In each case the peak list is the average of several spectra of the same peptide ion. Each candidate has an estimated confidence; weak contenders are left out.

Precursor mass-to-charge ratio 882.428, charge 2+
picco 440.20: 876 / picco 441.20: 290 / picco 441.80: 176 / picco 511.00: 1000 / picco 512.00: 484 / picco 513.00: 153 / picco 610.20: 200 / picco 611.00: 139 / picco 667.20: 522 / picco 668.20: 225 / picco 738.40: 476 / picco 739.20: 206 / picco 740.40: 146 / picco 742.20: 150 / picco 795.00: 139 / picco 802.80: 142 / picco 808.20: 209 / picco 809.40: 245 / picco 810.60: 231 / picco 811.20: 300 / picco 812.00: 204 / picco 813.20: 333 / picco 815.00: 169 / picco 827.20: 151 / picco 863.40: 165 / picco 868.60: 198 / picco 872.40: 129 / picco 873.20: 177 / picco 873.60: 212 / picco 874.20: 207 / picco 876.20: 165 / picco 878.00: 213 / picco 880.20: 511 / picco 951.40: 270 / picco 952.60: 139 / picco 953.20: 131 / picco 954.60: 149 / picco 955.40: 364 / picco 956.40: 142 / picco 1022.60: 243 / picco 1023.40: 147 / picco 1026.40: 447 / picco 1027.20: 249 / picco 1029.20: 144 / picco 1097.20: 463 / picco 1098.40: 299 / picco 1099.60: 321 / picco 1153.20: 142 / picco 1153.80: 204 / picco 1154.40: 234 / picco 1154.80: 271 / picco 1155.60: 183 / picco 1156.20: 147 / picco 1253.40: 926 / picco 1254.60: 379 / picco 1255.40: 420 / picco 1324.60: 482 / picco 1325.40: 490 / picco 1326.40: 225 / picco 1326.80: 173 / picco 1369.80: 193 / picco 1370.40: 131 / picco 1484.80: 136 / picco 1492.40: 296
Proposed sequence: AAHDTDMAAAAAGVAPAPR
Assignment confidence: 0.99
Not ruled out: none
Calculated mass: 1762.8421 Da | Share of listed intensity explained: 60% | Backbone bonds with an ion: 12 of 18
Identified fragments: 440.20 [y_4+] | 511.00 [y_5+] | 610.20 [y_6+] | 667.20 [y_7+] | 738.40 [y_8+] | 809.40 [y_9+] | 880.20 [y_10+] | 951.40 [y_11+] | 1022.60 [y_12+] | 1369.80 [y_15+] | 1484.80 [y_16+] | 742.20 [b_7+] | 813.20 [b_8+] | 955.40 [b_10+] | 1026.40 [b_11+] | 1097.20 [b_12+] | 1154.40 [b_13+] | 1253.40 [b_14+] | 1324.60 [b_15+] | 1492.40 [b_17+] | 863.40 [y_10-NH3+] | 873.60 [precursor-H2O++] | 441.20 [y_4+ isotope] | 668.20 [y_7+ isotope] | 952.60 [y_11+ isotope] | 956.40 [b_10+ isotope] | 1023.40 [y_12+ isotope] | 1254.60 [b_14+ isotope] | 1325.40 [b_15+ isotope]

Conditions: The biological source of the sample is Danio rerio. Spectra were acquired by CID fragmentation. Fragment masses are of low resolution, good to about 0.5 m/z.